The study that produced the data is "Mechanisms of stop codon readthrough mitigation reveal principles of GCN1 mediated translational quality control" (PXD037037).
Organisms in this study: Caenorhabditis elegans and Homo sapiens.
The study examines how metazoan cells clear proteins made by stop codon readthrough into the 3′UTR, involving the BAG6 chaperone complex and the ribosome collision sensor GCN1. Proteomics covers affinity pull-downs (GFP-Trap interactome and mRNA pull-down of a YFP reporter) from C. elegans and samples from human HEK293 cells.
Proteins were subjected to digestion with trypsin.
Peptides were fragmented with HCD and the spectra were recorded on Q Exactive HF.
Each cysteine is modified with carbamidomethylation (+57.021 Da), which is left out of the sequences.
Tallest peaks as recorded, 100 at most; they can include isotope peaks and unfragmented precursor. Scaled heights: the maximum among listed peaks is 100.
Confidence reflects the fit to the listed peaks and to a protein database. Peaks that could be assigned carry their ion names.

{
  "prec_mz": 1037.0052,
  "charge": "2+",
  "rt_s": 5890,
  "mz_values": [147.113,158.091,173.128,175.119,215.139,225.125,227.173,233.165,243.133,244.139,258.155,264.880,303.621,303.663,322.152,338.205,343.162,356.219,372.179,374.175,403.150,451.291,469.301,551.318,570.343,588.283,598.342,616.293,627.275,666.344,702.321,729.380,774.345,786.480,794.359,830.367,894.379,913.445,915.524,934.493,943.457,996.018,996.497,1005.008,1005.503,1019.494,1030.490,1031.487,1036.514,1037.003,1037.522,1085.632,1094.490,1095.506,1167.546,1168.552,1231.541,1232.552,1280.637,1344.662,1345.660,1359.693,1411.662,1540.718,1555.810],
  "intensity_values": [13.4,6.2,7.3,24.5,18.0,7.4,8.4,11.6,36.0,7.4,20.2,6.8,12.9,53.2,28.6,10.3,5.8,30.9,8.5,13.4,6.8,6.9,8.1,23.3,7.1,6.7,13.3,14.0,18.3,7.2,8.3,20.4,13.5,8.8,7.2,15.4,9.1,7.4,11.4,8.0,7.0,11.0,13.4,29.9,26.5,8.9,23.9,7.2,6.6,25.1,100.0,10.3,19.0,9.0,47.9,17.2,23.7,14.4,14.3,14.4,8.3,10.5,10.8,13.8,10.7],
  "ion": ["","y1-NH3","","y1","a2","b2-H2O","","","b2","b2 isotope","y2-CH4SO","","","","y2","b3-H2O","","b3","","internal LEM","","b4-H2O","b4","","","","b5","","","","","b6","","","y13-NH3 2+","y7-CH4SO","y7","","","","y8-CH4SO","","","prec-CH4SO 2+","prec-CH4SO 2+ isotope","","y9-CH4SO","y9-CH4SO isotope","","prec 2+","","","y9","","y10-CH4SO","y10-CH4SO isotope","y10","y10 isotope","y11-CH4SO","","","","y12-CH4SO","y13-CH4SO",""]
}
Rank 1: EILLEMIHSIQNSQDM(ox)R (confidence 0.99)
Mods: oxidation on M16
Monoisotopic mass: 2072.0031 Da
Precursor mass error: -3.5 ppm
Intensity explained: 54%
Bonds covered: 10 of 16
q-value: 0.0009
Protein: BAG family molecular chaperone regulator 2 (BAG2, O95816)
Protein positions: 54-70
Taxon: Homo sapiens